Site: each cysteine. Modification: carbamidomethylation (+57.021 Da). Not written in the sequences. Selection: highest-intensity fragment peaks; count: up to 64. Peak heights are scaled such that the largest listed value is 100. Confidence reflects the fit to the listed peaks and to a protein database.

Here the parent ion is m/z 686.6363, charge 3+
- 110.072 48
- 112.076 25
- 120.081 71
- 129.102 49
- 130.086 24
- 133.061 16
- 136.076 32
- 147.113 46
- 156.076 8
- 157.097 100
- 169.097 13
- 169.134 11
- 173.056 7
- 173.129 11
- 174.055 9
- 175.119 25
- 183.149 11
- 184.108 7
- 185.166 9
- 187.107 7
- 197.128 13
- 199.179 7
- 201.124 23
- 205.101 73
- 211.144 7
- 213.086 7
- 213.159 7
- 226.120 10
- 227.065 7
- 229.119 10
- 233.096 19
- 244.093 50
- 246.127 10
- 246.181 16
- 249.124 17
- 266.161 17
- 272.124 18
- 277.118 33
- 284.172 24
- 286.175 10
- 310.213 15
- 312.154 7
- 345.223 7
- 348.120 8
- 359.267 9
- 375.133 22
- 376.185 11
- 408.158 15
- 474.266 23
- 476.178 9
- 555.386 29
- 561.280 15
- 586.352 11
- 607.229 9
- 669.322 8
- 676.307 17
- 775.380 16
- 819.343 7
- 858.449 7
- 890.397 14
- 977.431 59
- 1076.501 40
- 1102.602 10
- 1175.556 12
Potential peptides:
- TMDQMFEVVSDVDNYHK: 0.99
Elemental formula: C88H132N22O31S2
Monoisotopic mass: 2056.8870 Da
Backbone bonds with an ion: 13 of 16
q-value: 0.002
Neutral mass: 2056.887 Da
Peaks accounted for: {"110.072": "imm. H", "120.081": "imm. F", "129.102": "y1-H2O", "130.086": "y1-NH3", "136.076": "imm. Y", "147.113": "y1", "169.097": "int(VS-H2O)", "187.107": "int(VS)", "201.124": "int(EV-CO)", "205.101": "a2", "229.119": "int(EV)", "233.096": "b2", "244.093": "int(DQ)", "249.124": "int(FE-CO)", "266.161": "y2-H2O", "277.118": "int(FE)", "284.172": "y2", "286.175": "int(VVS)", "348.120": "b3", "375.133": "int(MDQ)", "376.185": "int(FEV)", "408.158": "int(MFE)", "476.178": "b4", "561.280": "y4", "607.229": "b5", "676.307": "y5", "775.380": "y6", "890.397": "y7", "977.431": "y8", "1076.501": "y9", "1175.556": "y10"}

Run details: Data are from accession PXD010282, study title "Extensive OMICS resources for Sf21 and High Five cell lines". The study's record names Spodoptera frugiperda and Trichoplusia ni. Sample conditions: strain: Sf21; material: cells; extract: tryptic peptides, high pH reversed-phase prefractionated; method: MaxQuant Andromeda peak list, HCD FTMS. Protease: trypsin. Peaks come from MaxQuant's processed lists, in which most multiply charged fragments are given as 1+.